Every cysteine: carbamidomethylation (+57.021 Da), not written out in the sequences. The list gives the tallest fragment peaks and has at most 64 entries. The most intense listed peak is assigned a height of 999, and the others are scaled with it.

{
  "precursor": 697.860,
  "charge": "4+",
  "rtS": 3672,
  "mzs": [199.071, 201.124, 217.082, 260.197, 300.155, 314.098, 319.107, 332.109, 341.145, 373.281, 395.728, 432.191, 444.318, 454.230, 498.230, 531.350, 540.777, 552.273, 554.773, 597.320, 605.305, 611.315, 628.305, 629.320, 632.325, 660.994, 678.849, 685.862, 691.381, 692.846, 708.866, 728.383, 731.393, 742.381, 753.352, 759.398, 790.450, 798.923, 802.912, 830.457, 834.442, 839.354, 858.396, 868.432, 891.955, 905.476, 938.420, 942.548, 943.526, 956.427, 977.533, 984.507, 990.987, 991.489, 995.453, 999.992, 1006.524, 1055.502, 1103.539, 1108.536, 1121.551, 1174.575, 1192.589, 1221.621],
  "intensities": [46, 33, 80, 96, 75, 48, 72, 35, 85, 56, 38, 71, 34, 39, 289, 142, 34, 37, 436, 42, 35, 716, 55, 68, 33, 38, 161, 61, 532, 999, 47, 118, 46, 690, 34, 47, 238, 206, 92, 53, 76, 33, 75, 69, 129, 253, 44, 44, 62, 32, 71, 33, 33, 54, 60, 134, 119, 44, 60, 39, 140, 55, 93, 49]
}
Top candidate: RNELDTEHLLYVLADTDVCSALLK, near certain, 99%
Elemental formula: C121H198N32O41S | Calculated mass: 2787.4113 Da | Matched intensity: 81% | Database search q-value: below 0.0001 | From protein: ATP-dependent Clp protease ATP-binding subunit (clpC2, Q0K1F3) | Observed mass: 2787.411 Da
Identified fragments:
y(2): 260.197
y(3): 373.281
y(4): 444.318
y(5): 531.350
y(6): 691.381
y(7): 790.450
y(7)++: 395.728
y(8): 905.476
y(9): 1006.524
y(10): 1121.551
y(11): 1192.589
b(5): 628.305
b(7): 858.396
b(8): 995.453
b(8)++: 498.230
b(9): 1108.536
b(9)++: 554.773
b(10): 1221.621
b(10)++: 611.315
b(11)++: 692.846
b(12)++: 742.381
b(13)++: 798.923
b(14)++: 834.442
b(15)++: 891.955
b(17)++: 999.992
y(10)-H2O: 1103.539
y(10)-H2O++: 552.273
y(11)-H2O: 1174.575
b(17)-H2O++: 990.987
int(DT-H2O): 199.071
int(DT): 217.082
int(LAD): 300.155
int(DTD-H2O): 314.098
int(CSA): 319.107
int(DTD): 332.109
int(CSAL): 432.191
b(17)-H2O++ isotope: 991.489

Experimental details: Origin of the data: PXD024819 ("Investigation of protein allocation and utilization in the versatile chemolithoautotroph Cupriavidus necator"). Organism(s): Cupriavidus necator H16. Conditions of this sample: strain: H16 (DSM 428); genome: GCA_000009285.2; material: whole cells; setting: chemostat steady state; medium: minimal medium, ammonium limitation (fructose carbon source); dilution rate: 0.20 per hour. Digest: trypsin. MS2 spectra: HCD, acquired on Q Exactive HF.